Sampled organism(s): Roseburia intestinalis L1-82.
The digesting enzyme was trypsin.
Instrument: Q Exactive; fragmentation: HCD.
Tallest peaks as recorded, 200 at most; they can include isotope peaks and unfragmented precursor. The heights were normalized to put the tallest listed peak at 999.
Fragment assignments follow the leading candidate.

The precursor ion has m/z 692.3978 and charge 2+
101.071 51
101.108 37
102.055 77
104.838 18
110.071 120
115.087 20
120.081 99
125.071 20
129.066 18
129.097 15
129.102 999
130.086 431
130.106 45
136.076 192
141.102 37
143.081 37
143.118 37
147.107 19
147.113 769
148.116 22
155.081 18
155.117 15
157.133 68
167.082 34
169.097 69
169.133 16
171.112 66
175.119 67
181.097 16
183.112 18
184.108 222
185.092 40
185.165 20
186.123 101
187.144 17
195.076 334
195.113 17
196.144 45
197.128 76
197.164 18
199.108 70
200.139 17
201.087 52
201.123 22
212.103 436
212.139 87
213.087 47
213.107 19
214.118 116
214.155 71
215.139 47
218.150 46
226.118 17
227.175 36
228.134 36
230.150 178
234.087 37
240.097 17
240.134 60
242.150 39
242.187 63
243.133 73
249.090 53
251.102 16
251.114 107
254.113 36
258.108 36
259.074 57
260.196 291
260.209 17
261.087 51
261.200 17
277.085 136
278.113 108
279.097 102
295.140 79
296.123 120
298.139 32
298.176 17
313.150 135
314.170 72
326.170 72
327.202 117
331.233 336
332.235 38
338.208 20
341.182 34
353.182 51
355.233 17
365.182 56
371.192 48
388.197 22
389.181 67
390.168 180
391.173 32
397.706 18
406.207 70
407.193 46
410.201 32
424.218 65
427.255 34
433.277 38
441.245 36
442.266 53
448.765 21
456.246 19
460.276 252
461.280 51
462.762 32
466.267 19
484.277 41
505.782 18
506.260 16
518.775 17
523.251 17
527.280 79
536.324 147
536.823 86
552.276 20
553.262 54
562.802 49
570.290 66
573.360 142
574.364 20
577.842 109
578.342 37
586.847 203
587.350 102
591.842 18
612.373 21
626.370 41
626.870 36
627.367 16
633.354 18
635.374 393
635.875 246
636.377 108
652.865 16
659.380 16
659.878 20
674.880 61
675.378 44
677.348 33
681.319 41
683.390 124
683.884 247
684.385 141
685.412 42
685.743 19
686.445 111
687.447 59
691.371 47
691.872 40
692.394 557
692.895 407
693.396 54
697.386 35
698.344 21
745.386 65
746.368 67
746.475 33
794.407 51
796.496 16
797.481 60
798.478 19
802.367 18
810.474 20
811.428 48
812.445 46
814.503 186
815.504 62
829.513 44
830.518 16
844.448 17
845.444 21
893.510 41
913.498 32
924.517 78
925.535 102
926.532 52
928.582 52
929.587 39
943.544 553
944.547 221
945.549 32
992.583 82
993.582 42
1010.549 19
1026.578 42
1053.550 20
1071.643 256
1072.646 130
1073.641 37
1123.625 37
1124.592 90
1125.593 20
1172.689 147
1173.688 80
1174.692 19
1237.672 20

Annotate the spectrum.
129.102 [y(1)-H2O]; 147.113 [y(1)]; 692.394 [parent++]; 943.544 [y(8)]; 212.103 [b(2)]; 130.086 [y(1)-NH3]; 692.895 [parent++ isotope]; 635.374 [y(11)++]; 331.233 [y(3)]; 195.076 [b(2)-NH3]; 260.196 [y(2)]; 1071.643 [y(9)]; 460.276 [y(4)]; 683.884 [parent-NH3++]; 635.875 [y(11)++ isotope]; 184.108 [a(2)]; 944.547 [y(8) isotope]; 586.847 [y(10)++]; 814.503 [y(7)]; 230.150 [internal TK]; 536.324 [y(9)++]; 1172.689 [y(10)]; 573.360 [y(5)]; 684.385 [parent-NH3++ isotope]; 313.150 [b(3)]; 1072.646 [y(9) isotope]; 683.390 [parent-H2O++]; 296.123 [b(3)-NH3]; 327.202 [internal PTK]; 686.445 [y(6)]; 577.842 [y(10)-H2O++]; 636.377 [y(11)++ 2nd isotope]; 925.535 [y(8)-H2O]; 587.350 [y(10)++ isotope]; 1124.592 [b(10)]; 212.139 [internal TK-H2O]; 536.823 [y(9)++ isotope]; 1173.688 [y(10) isotope]; 295.140 [b(3)-H2O]; 527.280 [b(9)++]; 924.517 [b(8)]; 102.055 [imm(E)]; 243.133 [internal IE]; 314.170 [internal IEA]; 214.155 [internal QL-CO]; 199.108 [internal PT]; 171.112 [internal PT-CO]; 570.290 [b(5)]; 424.218 [b(4)-NH3]; 242.187 [y(2)-H2O]; 815.504 [y(7) isotope]; 797.481 [y(7)-NH3]; 687.447 [y(6) isotope]; 693.396 [parent++ 2nd isotope]; 553.262 [b(5)-NH3]; 442.266 [y(4)-H2O]; 201.087 [internal EA]; 926.532 [y(8)-H2O isotope]; 794.407 [b(7)-NH3]; 461.280 [y(4) isotope]; 101.071 [imm(Q)]; 353.182 [internal EQL-H2O]; 562.802 [b(10)++]; 371.192 [internal EQL]; 811.428 [b(7)]; 215.139 [internal IE-CO]; 130.106 [y(1)-H2O isotope]; 484.277 [internal EQLI]; 681.319 [b(6)-NH3]; 626.370 [y(11)-H2O++]; 242.150 [internal QL]; 332.235 [y(3) isotope]; 101.108 [imm(K)]; 1073.641 [y(9) 2nd isotope]; 578.342 [y(10)-H2O++ isotope]; 258.108 [internal EQ]; 441.245 [b(4)]; 626.870 [y(11)-H2O++ isotope]; 227.175 [internal LI]; 697.386 [internal PTKEQL]; 427.255 [internal LIEA]; 462.762 [b(8)++]; 945.549 [y(8) 2nd isotope]; 148.116 [y(1) isotope]; 698.344 [b(6)]; 552.276 [b(5)-H2O]; 1125.593 [b(10) isotope]; 1053.550 [b(9)]; 574.364 [y(5) isotope]; 1237.672 [b(11)]; 456.246 [internal PTKE]; 1174.692 [y(10) 2nd isotope]; 213.107 [b(2) isotope]; 798.478 [y(7)-NH3 isotope]; 397.706 [b(7)-NH3++]; 355.233 [internal QLI]; 240.097 [internal EQ-H2O]; 261.200 [y(2) isotope]; 796.496 [y(7)-H2O]; 181.097 [internal PT-H2O]; 627.367 [y(11)-H2O++ 2nd isotope]

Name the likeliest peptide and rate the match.
NPTKEQLIEALK (confidence 99%)

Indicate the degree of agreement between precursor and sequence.
The m/z should be 692.3957 in theory, so the error is +3.0 ppm.